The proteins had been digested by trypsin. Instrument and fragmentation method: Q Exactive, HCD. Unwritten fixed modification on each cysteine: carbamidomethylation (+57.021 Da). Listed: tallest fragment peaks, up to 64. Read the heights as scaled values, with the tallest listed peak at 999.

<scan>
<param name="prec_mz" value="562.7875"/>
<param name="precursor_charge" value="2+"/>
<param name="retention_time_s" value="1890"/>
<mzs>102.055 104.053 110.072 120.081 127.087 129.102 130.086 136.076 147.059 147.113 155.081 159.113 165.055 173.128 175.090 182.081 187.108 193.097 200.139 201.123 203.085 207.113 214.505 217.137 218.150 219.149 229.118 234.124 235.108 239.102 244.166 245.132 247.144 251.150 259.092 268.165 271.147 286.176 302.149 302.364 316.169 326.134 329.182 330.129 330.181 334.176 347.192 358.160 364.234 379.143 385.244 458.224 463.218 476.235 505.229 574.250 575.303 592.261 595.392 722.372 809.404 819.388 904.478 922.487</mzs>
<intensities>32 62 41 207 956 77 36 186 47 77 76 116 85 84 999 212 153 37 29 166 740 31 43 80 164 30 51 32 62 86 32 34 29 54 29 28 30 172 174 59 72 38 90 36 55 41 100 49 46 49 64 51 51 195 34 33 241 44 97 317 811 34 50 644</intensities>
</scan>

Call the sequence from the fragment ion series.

The 2+ precursor at m/z 562.7875 corresponds to a neutral mass of 1123.560 Da.

Reading the y ions from the C-terminus, with water plus a proton (19.018) as the start:
y1 147.113: +128.095 = K
y2 218.150: +71.037 = A
y3 347.192: +129.042 = E
y4 476.235: +129.043 = maybe E
y5 575.303: +99.068 = V
y6 722.372: +147.069 = F
y7 809.404: +87.032 = S
y8 922.487: +113.083 = L/I
From the last y ion up to MH+: 202.08 = a gap that fits A + M, or T + T (order open)

With a proton (1.007) as the starting point, the b ladder from the N-terminus reads:
b2 203.085: +202.078 = a gap that fits A + M, or D + S, or T + T (order open)
b3 316.169: +113.084 = L/I

So far the sequence reads [202.078 Da]LSFV[129.043 Da]EAK, with masses in place of the unread parts. L stands for leucine or isoleucine, which have the same mass.

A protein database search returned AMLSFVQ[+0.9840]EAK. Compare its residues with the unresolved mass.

202.078 = AM (calculated 202.078)
129.043 = Q[+0.9840] (calculated 129.043)
Peptide mass: 1123.558 Da (calculated).

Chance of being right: 99%
Explained peaks: 102.055 (Imm-E); 104.053 (Imm-M); 120.081 (Imm-F); 129.102 (y1-H2O); 130.086 (y1-NH3); 147.113 (y1); 175.090 (a2); 200.139 (y2-H2O); 201.123 (y2-NH3); 203.085 (b2); 207.113 (internal SF-CO); 217.137 (internal ML-CO); 218.150 (y2); 219.149 (internal FV-CO); 229.118 (internal VQ[+0.9840]); 235.108 (internal SF); 245.132 (internal ML); 247.144 (internal FV); 259.092 (internal Q[+0.9840]E); 316.169 (b3); 329.182 (y3-H2O); 330.129 (internal Q[+0.9840]EA); 334.176 (internal SFV); 347.192 (y3); 358.160 (internal VQ[+0.9840]E); 458.224 (y4-H2O); 463.218 (internal SFVQ[+0.9840]); 476.235 (y4); 505.229 (internal FVQ[+0.9840]E); 575.303 (y5); 722.372 (y6); 809.404 (y7); 904.478 (y8-H2O); 922.487 (y8)